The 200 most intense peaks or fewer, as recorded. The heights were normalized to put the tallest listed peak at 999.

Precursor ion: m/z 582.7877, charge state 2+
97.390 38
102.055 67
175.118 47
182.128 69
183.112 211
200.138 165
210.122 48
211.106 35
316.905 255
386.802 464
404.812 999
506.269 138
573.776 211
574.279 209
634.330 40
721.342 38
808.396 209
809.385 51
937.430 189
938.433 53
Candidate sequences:
1. QVESSQSMIR (almost certain)
Calculated monoisotopic mass: 1163.5605 Da; Mass error: +0.3 ppm; Bond coverage: 5 of 9; Source protein: RQC trigger complex helicase SLH1 (SLH1, P53327); Protein positions: 450-459; Taxon: Saccharomyces cerevisiae; Neutral mass: 1163.561 Da
Interpreted peaks:
m/z 102.06: imm. E
m/z 175.12: y1
m/z 200.14: a2
m/z 210.12: b2-H2O
m/z 211.11: b2-NH3
m/z 506.27: y4
m/z 573.78: precursor-H2O 2+
m/z 574.28: precursor-H2O 2+ isotope
m/z 634.33: y5
m/z 808.40: y7
m/z 937.43: y8
m/z 938.43: y8 isotope

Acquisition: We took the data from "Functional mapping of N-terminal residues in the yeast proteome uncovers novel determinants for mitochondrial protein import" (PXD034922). The sample was sourced from Saccharomyces cerevisiae. Sample details: strain: BY4741; material: cells; genotype: MAK3-protein A tagged; treatment: bait Mak3p (NatC); extract: IgG affinity purification of translating ribosomes (sel-TRAP). The digestion used trypsin. MS2 spectra: HCD, acquired on Q Exactive.